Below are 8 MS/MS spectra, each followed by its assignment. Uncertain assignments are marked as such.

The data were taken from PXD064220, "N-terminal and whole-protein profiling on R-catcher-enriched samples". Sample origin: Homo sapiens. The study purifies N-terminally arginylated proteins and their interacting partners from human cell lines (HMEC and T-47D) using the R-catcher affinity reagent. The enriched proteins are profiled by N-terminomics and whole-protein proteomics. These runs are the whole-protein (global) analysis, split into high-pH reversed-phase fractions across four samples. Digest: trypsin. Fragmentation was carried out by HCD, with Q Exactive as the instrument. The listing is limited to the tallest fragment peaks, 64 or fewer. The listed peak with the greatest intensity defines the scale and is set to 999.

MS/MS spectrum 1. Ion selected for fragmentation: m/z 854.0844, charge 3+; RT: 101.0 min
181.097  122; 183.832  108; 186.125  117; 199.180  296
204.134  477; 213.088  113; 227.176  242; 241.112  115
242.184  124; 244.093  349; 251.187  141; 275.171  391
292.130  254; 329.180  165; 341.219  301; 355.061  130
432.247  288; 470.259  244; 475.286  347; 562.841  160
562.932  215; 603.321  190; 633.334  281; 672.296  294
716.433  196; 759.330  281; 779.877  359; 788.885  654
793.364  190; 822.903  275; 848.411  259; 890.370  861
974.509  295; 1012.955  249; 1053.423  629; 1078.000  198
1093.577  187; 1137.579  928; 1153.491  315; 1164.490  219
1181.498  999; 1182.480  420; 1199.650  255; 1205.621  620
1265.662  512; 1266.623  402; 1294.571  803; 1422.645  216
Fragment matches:
m/z 186.125: y2-H2O
m/z 204.134: y2
m/z 275.171: y3
m/z 329.180: internal QVT
m/z 341.219: internal LQV
m/z 470.259: internal ELQV
m/z 475.286: y5
m/z 633.334: y11^2
m/z 716.433: y7
m/z 793.364: b13^2
m/z 974.509: y9
m/z 1137.579: y10
m/z 1265.662: y11
m/z 1294.571: b11
m/z 1422.645: b12
Best candidate: SRAEAEAWYQ[Deamidated]TKYEELQVTAGK at M+1
Match confidence: medium
Measured neutral mass: 2559.231 Da (M+1 peak)

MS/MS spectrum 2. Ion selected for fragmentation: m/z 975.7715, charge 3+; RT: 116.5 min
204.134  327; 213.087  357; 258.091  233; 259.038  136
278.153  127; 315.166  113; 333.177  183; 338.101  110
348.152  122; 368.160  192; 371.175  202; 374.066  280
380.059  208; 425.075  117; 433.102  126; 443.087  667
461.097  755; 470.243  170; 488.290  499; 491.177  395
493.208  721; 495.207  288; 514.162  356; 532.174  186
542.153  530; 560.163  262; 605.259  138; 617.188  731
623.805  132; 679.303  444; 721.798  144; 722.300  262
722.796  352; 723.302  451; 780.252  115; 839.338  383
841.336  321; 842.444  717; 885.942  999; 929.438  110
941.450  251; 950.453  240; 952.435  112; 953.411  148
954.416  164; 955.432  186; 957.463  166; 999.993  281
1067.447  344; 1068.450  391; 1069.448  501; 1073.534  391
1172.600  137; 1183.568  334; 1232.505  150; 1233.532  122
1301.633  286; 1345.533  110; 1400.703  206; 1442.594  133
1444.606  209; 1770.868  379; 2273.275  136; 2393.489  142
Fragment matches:
m/z 213.087: internal DP
m/z 258.091: internal PC[Carbamidomethyl]
m/z 259.038: b2
m/z 278.153: y2
m/z 368.160: internal GYF
m/z 371.175: internal PC[Carbamidomethyl]I
m/z 374.066: b3
m/z 433.102: a4
m/z 443.087: b4-H2O
m/z 461.097: b4
m/z 470.243: internal PC[Carbamidomethyl]IV
m/z 488.290: y4
m/z 532.174: a5
m/z 542.153: b5-H2O
m/z 560.163: b5
m/z 617.188: b6
m/z 780.252: b7
m/z 842.444: y7
m/z 885.942: y15^2
m/z 941.450: y16-H2O^2
m/z 950.453: y16^2
m/z 957.463: y8
m/z 999.993: y17^2
m/z 1073.534: y18^2
m/z 1172.600: y10
m/z 1183.568: y20^2
m/z 1301.633: y11
m/z 1400.703: y12
m/z 1770.868: y15
Best candidate: C[Pyro-carbamidomethyl]DDSVGYFVEPC[Carbamidomethyl]IVESKDPQEPIMK
Match confidence: medium
Measured neutral mass: 2924.293 Da

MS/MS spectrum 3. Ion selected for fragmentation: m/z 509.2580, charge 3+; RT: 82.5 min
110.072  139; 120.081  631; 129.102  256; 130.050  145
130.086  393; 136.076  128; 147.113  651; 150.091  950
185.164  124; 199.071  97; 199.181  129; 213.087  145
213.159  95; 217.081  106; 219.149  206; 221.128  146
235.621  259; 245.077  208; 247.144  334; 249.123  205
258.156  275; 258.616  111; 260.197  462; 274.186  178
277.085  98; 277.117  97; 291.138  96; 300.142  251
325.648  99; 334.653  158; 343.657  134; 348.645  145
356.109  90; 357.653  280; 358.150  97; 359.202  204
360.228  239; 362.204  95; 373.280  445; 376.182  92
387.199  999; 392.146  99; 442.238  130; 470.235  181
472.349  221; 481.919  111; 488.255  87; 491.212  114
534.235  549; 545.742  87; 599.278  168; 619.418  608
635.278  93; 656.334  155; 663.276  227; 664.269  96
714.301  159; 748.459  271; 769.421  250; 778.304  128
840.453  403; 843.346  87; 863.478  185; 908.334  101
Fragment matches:
m/z 120.081: imm F
m/z 129.102: y1-H2O
m/z 130.086: y1-NH3
m/z 147.113: y1
m/z 185.164: internal VL-CO
m/z 213.159: internal VL
m/z 217.081: internal EN[Deamidated]-CO
m/z 219.149: internal FV-CO
m/z 245.077: internal EN[Deamidated]
m/z 247.144: internal FV
m/z 249.123: internal EF-CO
m/z 258.156: b2
m/z 258.616: b4-H2O^2
m/z 260.197: y2
m/z 277.085: internal EM[Oxidation]
m/z 277.117: internal EF
m/z 359.202: a3
m/z 360.228: internal FVL
m/z 373.280: y3
m/z 387.199: b3
m/z 392.146: internal N[Deamidated]EF
m/z 470.235: b4-CH4SO
m/z 472.349: y4
m/z 488.255: y8-NH3^2
m/z 491.212: internal N[Deamidated]EFV
m/z 534.235: b4
m/z 599.278: b5-CH4SO
m/z 619.418: y5
m/z 635.278: a5
m/z 663.276: b5
m/z 714.301: b6-CH4SO
m/z 748.459: y6
m/z 778.304: b6
m/z 843.346: b7-CH4SO
Best candidate: RTEM[Oxidation]EN[Deamidated]EFVLIK
Match confidence: high
Calculated mass: 1524.7494 Da
Share of listed intensity explained: 63%
Bonds covered: 10 of 11
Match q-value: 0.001
Measured neutral mass: 1524.752 Da
Order taken from the database: R1-T2

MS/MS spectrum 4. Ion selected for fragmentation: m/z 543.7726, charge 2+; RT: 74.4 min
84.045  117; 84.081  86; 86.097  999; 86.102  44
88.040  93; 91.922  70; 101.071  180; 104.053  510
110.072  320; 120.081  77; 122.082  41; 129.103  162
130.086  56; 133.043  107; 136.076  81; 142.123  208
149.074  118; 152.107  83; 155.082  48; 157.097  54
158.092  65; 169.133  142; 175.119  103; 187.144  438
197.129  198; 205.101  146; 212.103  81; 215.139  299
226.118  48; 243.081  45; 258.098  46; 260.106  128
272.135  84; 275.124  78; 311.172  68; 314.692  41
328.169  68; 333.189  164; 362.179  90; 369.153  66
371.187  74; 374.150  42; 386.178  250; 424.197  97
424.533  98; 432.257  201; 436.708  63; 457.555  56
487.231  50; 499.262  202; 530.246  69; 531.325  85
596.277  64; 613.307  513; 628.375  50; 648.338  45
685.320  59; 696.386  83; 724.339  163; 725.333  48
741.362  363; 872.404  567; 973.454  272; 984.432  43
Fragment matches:
m/z 84.045: imm Q-NH3
m/z 86.097: imm L/I
m/z 101.071: imm Q
m/z 104.053: imm M
m/z 158.092: y1-NH3
m/z 175.119: y1
m/z 187.144: a2
m/z 197.129: b2-H2O
m/z 215.139: b2
m/z 260.106: internal MQ
m/z 272.135: y2
m/z 328.169: b3-H2O
m/z 362.179: y6-H2O^2
m/z 369.153: y3-NH3
m/z 371.187: y6^2
m/z 374.150: internal MQN
m/z 386.178: y3
m/z 436.708: y7^2
m/z 487.231: y8^2
m/z 499.262: y4
m/z 596.277: y5-NH3
m/z 613.307: y5
m/z 724.339: y6-NH3
m/z 741.362: y6
m/z 872.404: y7
m/z 973.454: y8
Best candidate: LTMQNLND[Dehydrated]R
Match confidence: medium
Not ruled out: ITMQNLND[Dehydrated]R, very low
Measured neutral mass: 1085.531 Da

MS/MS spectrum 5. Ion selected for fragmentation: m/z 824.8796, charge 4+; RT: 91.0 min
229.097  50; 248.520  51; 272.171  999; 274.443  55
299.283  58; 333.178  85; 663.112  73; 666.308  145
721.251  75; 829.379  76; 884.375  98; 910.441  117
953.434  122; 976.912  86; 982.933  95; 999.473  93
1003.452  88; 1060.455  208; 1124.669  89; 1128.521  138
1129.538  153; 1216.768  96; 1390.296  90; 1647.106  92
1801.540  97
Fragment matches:
m/z 272.171: y2
m/z 666.308: y11^2
m/z 829.379: b7
m/z 884.375: y14^2
m/z 910.441: b8-H2O
m/z 976.912: y16^2
m/z 999.473: b9
m/z 1128.521: b10
Best candidate: AYHEQLSVAEITNAC[Carbamidomethyl]FEPANQM[Oxidation]VKC[Carbamidomethyl]DPR at M+2
Match confidence: medium
Not ruled out: AYHEQLSVAEITN[Deamidated]AC[Carbamidomethyl]FEPANQM[Oxidation]VKC[Carbamidomethyl]DPR at M+1, very low
Measured neutral mass: 3295.489 Da (M+2 peak)

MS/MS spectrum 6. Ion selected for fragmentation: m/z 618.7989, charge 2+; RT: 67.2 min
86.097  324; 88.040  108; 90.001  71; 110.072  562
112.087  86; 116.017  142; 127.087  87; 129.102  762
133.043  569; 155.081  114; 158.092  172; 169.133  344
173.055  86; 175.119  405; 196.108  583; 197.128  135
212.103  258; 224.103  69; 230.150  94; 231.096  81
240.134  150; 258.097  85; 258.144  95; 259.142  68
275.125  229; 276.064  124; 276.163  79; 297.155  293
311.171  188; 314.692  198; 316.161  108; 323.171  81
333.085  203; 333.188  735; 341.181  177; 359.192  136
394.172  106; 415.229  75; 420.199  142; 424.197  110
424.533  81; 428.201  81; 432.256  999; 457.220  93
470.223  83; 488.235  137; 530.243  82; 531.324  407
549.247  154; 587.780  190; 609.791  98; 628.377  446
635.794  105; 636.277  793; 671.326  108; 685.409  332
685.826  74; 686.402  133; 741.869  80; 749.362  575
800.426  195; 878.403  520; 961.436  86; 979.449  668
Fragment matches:
m/z 86.097: imm L/I
m/z 112.087: imm R-NH3
m/z 158.092: y1-NH3
m/z 175.119: y1
m/z 230.150: a2
m/z 240.134: b2-H2O
m/z 258.144: b2
m/z 341.181: b3-H2O
m/z 359.192: b3
m/z 420.199: y3
m/z 470.223: b4-H2O
m/z 488.235: b4
m/z 549.247: y4
m/z 609.791: precursor-H2O^2
m/z 636.277: y5
m/z 671.326: b6-NH3
m/z 749.362: y6
m/z 878.403: y7
m/z 961.436: y8-H2O
m/z 979.449: y8
Best candidate: [Formyl]-TKTEISEMNR
Match confidence: fairly high
Calculated mass: 1235.5816 Da
Share of listed intensity explained: 33%
Bonds covered: 7 of 9
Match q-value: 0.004
Measured neutral mass: 1235.583 Da
Order taken from the database: T1-K2, M8-N9

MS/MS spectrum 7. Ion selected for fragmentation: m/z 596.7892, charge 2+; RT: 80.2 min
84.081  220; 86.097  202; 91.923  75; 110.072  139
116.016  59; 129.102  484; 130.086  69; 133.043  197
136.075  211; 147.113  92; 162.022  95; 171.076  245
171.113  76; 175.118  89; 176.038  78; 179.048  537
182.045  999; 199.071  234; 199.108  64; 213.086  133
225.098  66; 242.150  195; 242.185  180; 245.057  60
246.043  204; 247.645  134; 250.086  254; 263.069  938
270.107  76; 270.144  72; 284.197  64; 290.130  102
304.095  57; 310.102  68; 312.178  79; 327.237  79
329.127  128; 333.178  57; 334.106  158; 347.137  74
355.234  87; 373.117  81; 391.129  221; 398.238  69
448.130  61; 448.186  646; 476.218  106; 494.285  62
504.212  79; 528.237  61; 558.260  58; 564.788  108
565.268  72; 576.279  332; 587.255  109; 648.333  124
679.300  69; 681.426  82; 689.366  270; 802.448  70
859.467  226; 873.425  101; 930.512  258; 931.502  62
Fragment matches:
m/z 84.081: imm K-NH3
m/z 86.097: imm L/I
m/z 133.043: imm C(cam)
m/z 171.113: internal GL
m/z 179.048: y1
m/z 199.071: b2-CH4SO
m/z 199.108: internal PT
m/z 242.150: internal AGL
m/z 242.185: internal LK
m/z 245.057: b2-H2O
m/z 250.086: y2
m/z 263.069: b2
m/z 270.107: b3-CH4SO
m/z 270.144: internal PTA
m/z 284.197: internal GLL
m/z 334.106: b3
m/z 355.234: internal AGLL
m/z 373.117: b4-H2O
m/z 391.129: b4
m/z 398.238: internal KPTA
m/z 448.186: y4
m/z 476.218: a5
m/z 504.212: b5
m/z 564.788: precursor-CH4SO^2
m/z 576.279: y5
m/z 689.366: y6
m/z 802.448: y7
m/z 859.467: y8
m/z 930.512: y9
Best candidate: DM[Oxidation]AGLLKPTAC[Carbamidomethyl]
Match confidence: high
Calculated mass: 1191.5628 Da
Share of listed intensity explained: 57%
Bonds covered: 8 of 10
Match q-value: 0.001
Measured neutral mass: 1191.564 Da
Specificity: one end was not made by the enzyme
Order taken from the database: D1-M2, P8-T9

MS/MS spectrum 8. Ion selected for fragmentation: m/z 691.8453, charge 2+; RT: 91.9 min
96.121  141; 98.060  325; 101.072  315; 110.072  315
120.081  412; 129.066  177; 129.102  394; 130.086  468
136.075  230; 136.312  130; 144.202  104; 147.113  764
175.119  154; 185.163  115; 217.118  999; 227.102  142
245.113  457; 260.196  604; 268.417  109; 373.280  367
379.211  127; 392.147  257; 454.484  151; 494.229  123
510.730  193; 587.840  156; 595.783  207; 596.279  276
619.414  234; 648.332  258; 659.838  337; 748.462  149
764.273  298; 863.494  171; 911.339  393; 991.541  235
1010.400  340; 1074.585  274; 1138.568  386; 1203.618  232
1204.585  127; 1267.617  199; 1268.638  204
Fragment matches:
m/z 120.081: imm F
m/z 129.102: y1-H2O
m/z 130.086: y1-NH3
m/z 147.113: y1
m/z 217.118: a2
m/z 227.102: b2-H2O
m/z 245.113: b2
m/z 260.196: y2
m/z 373.280: y3
m/z 392.147: b3
m/z 619.414: y5
m/z 748.462: y6
m/z 764.273: b6
m/z 911.339: b7
m/z 991.541: y8
m/z 1010.400: b8
m/z 1074.585: y9-CH4SO
m/z 1138.568: y9
Best candidate: TE[Methyl]M[Oxidation]ENEFVLIK
Match confidence: fairly high
Calculated mass: 1381.6799 Da
Share of listed intensity explained: 60%
Bonds covered: 8 of 10
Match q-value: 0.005
Measured neutral mass: 1381.676 Da
Order taken from the database: T1-E2, E4-N5